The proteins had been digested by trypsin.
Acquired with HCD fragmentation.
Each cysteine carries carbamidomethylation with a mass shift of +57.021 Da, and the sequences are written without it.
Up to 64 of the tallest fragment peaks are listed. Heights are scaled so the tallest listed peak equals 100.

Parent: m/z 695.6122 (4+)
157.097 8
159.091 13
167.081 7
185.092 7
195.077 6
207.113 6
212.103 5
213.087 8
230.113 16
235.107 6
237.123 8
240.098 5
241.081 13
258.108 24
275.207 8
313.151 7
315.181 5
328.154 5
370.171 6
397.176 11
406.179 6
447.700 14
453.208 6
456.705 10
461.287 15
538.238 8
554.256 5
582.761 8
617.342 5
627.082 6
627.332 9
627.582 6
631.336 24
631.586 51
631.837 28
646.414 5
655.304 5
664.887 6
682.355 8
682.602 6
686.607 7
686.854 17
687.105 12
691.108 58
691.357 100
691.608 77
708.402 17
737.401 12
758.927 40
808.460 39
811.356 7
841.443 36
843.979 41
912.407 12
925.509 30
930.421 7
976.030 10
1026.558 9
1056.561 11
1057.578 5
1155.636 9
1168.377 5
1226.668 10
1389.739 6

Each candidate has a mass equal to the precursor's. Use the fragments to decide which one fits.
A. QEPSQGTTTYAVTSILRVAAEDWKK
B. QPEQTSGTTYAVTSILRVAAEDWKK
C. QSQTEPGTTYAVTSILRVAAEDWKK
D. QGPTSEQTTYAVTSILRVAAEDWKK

QEPSQGTTTYAVTSILRVAAEDWKK, candidate A. A count of matched b and y ions gives 15 for A, 12 for B, 12 for C and 12 for D.

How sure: 0.99
Peak annotations: 157.097 -> internal-PS-CO; 159.091 -> imm. W; 167.081 -> internal-PS-H2O; 185.092 -> internal-PS; 207.113 -> internal-YA-CO; 230.113 -> a2; 235.107 -> internal-YA; 240.098 -> b2-H2O; 241.081 -> b2-NH3; 258.108 -> b2; 275.207 -> y2; 313.151 -> internal-PSQ; 315.181 -> internal-WK; 370.171 -> internal-PSQG; 461.287 -> y3; 617.342 -> y16³⁺; 631.336 -> y23⁴⁺; 631.586 -> y23⁴⁺+i; 631.837 -> y23⁴⁺+2i; 664.887 -> y11²⁺; 691.108 -> precursor-H2O⁴⁺; 691.357 -> precursor-NH3⁴⁺; 691.608 -> precursor-NH3⁴⁺+i; 708.402 -> y12²⁺; 737.401 -> y20³⁺; 758.927 -> y13²⁺; 808.460 -> y14²⁺; 811.356 -> b8-H2O; 841.443 -> y23³⁺; 843.979 -> y15²⁺; 912.407 -> b9-H2O; 925.509 -> y16²⁺; 930.421 -> b9; 976.030 -> y17²⁺; 1026.558 -> y18²⁺